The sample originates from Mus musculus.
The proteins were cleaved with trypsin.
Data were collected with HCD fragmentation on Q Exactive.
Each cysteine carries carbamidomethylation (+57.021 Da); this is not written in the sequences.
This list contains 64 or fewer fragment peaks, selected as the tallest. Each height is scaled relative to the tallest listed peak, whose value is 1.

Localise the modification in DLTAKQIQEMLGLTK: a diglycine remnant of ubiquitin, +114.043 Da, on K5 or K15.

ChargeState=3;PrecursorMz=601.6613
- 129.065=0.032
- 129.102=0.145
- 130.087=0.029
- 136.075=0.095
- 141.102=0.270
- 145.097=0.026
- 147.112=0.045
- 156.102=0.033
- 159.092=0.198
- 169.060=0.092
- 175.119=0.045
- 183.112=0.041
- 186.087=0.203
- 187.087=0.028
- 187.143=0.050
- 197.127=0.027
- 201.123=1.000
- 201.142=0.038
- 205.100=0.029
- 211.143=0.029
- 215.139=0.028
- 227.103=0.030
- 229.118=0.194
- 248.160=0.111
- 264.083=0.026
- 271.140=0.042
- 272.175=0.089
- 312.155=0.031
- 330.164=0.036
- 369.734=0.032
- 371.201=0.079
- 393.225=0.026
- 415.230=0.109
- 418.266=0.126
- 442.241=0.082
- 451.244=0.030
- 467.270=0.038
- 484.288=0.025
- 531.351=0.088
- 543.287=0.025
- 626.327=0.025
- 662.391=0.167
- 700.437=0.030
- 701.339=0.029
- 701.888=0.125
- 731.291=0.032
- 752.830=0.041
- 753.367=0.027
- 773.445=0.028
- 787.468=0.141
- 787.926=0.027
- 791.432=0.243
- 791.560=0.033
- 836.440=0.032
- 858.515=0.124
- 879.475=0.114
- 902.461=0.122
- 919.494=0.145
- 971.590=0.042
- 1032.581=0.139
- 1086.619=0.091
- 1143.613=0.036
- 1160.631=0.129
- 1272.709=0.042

The modification is on K5: DLTAK[GG]QIQEMLGLTK. The ion evidence from y6 at 662.391, y7 at 791.432 and y8 at 919.494 matches a modified K5 and not a modification on K15.

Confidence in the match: confident, 99%
Peak annotations:
129.10 y1-H2O
130.09 y1-NH3
147.11 y1
187.14 int. LT-CO
197.13 int. LT-H2O
201.12 a2
215.14 int. LT
229.12 b2
248.16 y2
312.16 b3-H2O
330.16 b3
371.20 int. K[GG]Q
415.23 int. TAK[GG]
418.27 y4
442.24 int. AK[GG]Q
451.24 y8-H2O 2+
484.29 int. K[GG]QI
531.35 y5
543.29 int. TAK[GG]Q
662.39 y6
701.89 y11 2+
787.93 y13 2+
791.43 y7
902.46 y8-NH3
919.49 y8
1032.58 y9
1143.61 y10-NH3
1160.63 y10